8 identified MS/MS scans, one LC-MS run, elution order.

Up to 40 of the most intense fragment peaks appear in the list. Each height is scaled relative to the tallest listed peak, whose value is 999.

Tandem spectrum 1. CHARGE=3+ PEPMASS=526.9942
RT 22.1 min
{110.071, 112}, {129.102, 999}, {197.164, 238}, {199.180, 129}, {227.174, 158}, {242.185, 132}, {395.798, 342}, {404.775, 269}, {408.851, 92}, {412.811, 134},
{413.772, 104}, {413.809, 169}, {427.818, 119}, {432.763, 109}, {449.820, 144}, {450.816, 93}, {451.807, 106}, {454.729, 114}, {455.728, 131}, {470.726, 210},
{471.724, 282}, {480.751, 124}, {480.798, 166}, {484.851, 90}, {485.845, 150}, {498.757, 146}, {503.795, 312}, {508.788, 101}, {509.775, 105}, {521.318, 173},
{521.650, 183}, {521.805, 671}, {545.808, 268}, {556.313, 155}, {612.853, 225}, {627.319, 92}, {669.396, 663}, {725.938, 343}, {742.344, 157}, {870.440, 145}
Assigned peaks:
- y7, 742.344
- y8, 870.440
- y10(2+), 556.313
- y11(2+), 612.853
- y12(2+), 669.396
- y13(2+), 725.938
- b2, 242.185
- precursor-NH3(3+), 521.318
- imm(H), 110.071
- precursor-NH3(3+) 13C, 521.650
Plausible peptides:
1. KIIIIKKGHAKDSQ: highly likely, 90%
Calculated mass: 1577.9617 Da
Bond coverage: 6 of 13
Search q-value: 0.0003
Measured neutral mass: 1577.961 Da
Order not shown by the fragments: I5-K6, G8-Q14

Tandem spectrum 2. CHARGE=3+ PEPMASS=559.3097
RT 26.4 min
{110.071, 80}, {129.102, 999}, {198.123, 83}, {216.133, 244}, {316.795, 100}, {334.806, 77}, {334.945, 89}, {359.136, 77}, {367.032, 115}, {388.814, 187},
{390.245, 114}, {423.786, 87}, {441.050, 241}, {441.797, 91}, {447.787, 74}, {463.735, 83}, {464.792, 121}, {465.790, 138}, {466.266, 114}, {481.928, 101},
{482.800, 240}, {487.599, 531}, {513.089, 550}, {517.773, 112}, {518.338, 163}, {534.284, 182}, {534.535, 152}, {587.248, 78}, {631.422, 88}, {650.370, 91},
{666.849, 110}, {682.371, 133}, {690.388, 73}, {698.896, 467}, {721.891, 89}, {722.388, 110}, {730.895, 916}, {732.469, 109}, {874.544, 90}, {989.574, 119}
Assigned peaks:
- y3, 390.245
- y4, 518.338
- y5, 631.422
- y6, 732.469
- y8, 874.544
- y9, 989.574
- y12(2+), 682.371
- y13(2+), 730.895
- y13(3+), 487.599
- b2, 216.133
- y1-H2O, 129.102
- y12-CH4SO(2+), 650.370
- y13-CH4SO(2+), 698.896
- y13-H2O(2+), 721.891
- y13-NH3(2+), 722.388
- b2-H2O, 198.123
- internal-PNM[+15.9949], 359.136
- internal-PNM[+15.9949]ID, 587.248
Plausible peptides:
1. SKPNM[+15.9949]IDAATLKSRK: almost certain, 99%
Calculated mass: 1674.9087 Da
Bond coverage: 8 of 14
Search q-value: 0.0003
Measured neutral mass: 1674.907 Da
Order not shown by the fragments: S1-K2, N4-I6, S13-K15

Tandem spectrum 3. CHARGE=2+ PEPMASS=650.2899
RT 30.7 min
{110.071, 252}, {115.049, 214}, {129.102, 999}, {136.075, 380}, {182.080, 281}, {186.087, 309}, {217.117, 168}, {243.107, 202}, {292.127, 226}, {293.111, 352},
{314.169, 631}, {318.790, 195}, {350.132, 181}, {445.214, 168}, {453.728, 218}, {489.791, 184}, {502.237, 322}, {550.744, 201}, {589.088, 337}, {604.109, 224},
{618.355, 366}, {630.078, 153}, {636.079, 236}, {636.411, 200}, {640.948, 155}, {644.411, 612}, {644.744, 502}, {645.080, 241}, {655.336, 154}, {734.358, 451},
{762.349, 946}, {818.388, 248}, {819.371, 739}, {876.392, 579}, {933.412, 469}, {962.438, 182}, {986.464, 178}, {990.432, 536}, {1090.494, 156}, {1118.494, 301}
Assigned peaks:
- y1, 182.080
- b2, 115.049
- b5, 445.214
- b6, 502.237
- b8, 762.349
- b9, 819.371
- b10, 876.392
- b11, 933.412
- b12, 990.432
- b13, 1118.494
- y2-H2O, 292.127
- y2-NH3, 293.111
- y3-NH3, 350.132
- b13-H2O(2+), 550.744
- a8, 734.358
- a12, 962.438
- a13, 1090.494
- internal-GQ, 186.087
- internal-GGQ, 243.107
- imm(Y), 136.075
Plausible peptides:
1. GGRSSGPYGGGGQY: almost certain, 99%
Calculated mass: 1298.5640 Da
Bond coverage: 9 of 13
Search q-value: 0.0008
Measured neutral mass: 1298.565 Da
Order not shown by the fragments: R3-S5, P7-Y8

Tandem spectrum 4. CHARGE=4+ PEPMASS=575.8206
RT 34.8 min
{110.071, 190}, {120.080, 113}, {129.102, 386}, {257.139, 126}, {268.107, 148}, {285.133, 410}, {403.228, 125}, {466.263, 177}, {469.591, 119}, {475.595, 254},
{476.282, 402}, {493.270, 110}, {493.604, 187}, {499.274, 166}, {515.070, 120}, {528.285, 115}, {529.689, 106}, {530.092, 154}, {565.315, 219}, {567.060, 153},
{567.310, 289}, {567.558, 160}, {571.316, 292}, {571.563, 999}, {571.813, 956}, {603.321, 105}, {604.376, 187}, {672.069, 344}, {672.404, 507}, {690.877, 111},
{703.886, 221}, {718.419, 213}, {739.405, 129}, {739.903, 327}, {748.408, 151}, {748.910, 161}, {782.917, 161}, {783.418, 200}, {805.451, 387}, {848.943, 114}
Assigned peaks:
- y4, 476.282
- y5, 604.376
- y6, 718.419
- y7, 805.451
- y7(2+), 403.228
- b11(3+), 475.595
- b12(2+), 748.408
- b12(3+), 499.274
- b13(3+), 528.285
- b14(2+), 848.943
- b11-H2O(2+), 703.886
- b12-H2O(2+), 739.405
- b13-H2O(2+), 782.917
- b13-NH3(2+), 783.418
- precursor-H2O(4+), 571.316
- precursor-NH3(4+), 571.563
- precursor-NH3(4+) 13C, 571.813
- b12(2+) 13C, 748.910
Plausible peptides:
1. LTYRRRLSYNTASNKTRLS: highly likely, 90%
Calculated mass: 2299.2509 Da
Bond coverage: 5 of 18
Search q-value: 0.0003
Measured neutral mass: 2299.253 Da
Order not shown by the fragments: L1-T11, T16-S19

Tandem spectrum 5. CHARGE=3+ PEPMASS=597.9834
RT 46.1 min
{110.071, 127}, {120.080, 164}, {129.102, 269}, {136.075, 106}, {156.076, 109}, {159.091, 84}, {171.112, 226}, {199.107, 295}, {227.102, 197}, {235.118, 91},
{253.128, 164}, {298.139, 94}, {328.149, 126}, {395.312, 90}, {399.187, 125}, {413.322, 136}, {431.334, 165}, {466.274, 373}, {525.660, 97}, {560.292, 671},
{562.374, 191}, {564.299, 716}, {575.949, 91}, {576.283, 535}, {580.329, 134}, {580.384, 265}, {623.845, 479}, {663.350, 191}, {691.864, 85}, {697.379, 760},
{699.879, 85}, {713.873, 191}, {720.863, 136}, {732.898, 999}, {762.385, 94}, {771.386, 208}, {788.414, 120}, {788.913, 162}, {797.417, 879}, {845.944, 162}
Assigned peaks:
- y8(2+), 466.274
- y10(2+), 580.329
- y11(2+), 623.845
- y12(2+), 697.379
- y13(2+), 732.898
- y14(2+), 797.417
- y15(2+), 845.944
- y15(3+), 564.299
- b2, 199.107
- b3, 328.149
- b4, 399.187
- y14-H2O(2+), 788.414
- a2, 171.112
- internal-PE, 227.102
- internal-PEA, 298.139
- imm(F), 120.080
- y14-H2O(2+) 13C, 788.913
Plausible peptides:
1. TPEAFSLDSSLRGKQR: highly likely, 90%
Calculated mass: 1790.9275 Da
Bond coverage: 7 of 15
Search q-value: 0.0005
Measured neutral mass: 1790.928 Da
Order not shown by the fragments: L7-D8, S9-R16

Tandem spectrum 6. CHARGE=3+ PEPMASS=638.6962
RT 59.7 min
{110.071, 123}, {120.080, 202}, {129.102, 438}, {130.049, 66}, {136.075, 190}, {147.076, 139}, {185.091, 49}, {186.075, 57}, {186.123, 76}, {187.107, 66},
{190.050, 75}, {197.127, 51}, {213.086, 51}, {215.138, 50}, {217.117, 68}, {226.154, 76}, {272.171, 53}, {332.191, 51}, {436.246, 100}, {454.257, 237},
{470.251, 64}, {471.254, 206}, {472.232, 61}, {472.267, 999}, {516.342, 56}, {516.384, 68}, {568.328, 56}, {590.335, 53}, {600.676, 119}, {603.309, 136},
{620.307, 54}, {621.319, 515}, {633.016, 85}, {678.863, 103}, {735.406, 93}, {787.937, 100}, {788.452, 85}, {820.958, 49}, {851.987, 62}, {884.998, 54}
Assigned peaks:
- y1, 147.076
- y3, 332.191
- y13(2+), 787.937
- y14(2+), 851.987
- y14(3+), 568.328
- y15(3+), 600.676
- b11(2+), 678.863
- b12(2+), 735.406
- y1-NH3, 130.049
- precursor-NH3(3+), 633.016
- imm(H), 110.071
- imm(F), 120.080
- imm(Y), 136.075
Plausible peptides:
1. NPKATLRYFQHLLGKQ: highly likely, 90%
Calculated mass: 1913.0636 Da
Bond coverage: 7 of 15
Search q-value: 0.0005
Measured neutral mass: 1913.067 Da
Order not shown by the fragments: A4-H11, G14-K15

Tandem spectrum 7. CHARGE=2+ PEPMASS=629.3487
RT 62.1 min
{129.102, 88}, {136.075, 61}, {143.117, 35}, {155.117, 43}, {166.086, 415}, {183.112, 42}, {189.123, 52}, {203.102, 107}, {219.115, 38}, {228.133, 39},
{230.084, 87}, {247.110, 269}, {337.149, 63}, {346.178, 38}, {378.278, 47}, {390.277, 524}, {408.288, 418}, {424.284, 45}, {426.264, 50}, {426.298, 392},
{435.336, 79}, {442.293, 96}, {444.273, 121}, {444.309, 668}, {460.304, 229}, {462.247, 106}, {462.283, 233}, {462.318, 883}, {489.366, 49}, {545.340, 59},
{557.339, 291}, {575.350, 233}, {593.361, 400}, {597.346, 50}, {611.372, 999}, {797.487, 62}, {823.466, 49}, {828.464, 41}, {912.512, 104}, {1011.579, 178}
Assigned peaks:
- y2, 189.123
- y8, 797.487
- y9, 912.512
- y10, 1011.579
- b2, 247.110
- b3, 346.178
- b2-CH4SO, 183.112
- a2, 219.115
- precursor-CH4SO(2+), 597.346
Plausible peptides:
1. VM[+15.9949]VDGKPVNLGL: highly likely, 90%
Calculated mass: 1256.6799 Da
Bond coverage: 4 of 11
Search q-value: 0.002
Measured neutral mass: 1256.683 Da
Order not shown by the fragments: V1-M2, G5-L10, G11-L12

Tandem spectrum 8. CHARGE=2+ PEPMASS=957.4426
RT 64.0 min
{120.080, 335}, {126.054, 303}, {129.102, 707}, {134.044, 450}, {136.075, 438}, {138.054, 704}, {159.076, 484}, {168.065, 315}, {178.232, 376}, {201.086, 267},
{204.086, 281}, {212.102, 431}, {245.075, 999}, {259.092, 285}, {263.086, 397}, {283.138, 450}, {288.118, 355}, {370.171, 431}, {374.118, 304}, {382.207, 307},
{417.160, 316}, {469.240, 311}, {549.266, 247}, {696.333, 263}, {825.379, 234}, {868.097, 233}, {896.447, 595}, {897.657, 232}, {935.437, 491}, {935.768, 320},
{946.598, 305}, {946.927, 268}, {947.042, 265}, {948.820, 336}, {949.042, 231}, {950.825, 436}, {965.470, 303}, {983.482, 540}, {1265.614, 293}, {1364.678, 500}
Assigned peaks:
- y1, 134.044
- y2, 263.086
- b5, 549.266
- b6, 696.333
- b8, 896.447
- b9, 983.482
- b12, 1265.614
- b13, 1364.678
- y2-H2O, 245.075
- y3-H2O, 374.118
- b9-H2O, 965.470
- internal-PNA, 283.138
- internal-SAE, 288.118
- internal-SPNA, 370.171
- internal-PNAV, 382.207
- internal-SAEE, 417.160
- internal-PNAVS, 469.240
- imm(F), 120.080
- imm(Y), 136.075
Plausible peptides:
1. AKYADFSISPNAVSAEED: highly likely, 90%
Calculated mass: 1912.8691 Da
Bond coverage: 8 of 17
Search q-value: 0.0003
Measured neutral mass: 1912.871 Da
Order not shown by the fragments: A1-D5, S7-I8, P10-A12, S14-E16

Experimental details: Sampled organism(s): Homo sapiens. HLA class I (W6/32) and class II (Tü39, L243) peptide complexes immunoaffinity purified from tissue; peptides analysed by reversed-phase nanoLC-MS/MS on LTQ Orbitrap, five technical replicates per sample; Proteome Discoverer search, unspecific cleavage, 5% FDR. The sample: material: tumor tissue; clinical group: clear cell renal cell carcinoma; extract: HLA class II peptides (Tü39 and L243 immunoprecipitation). These are peptides measured without any protease digest. Instrument: LTQ Orbitrap (fragmentation by HCD).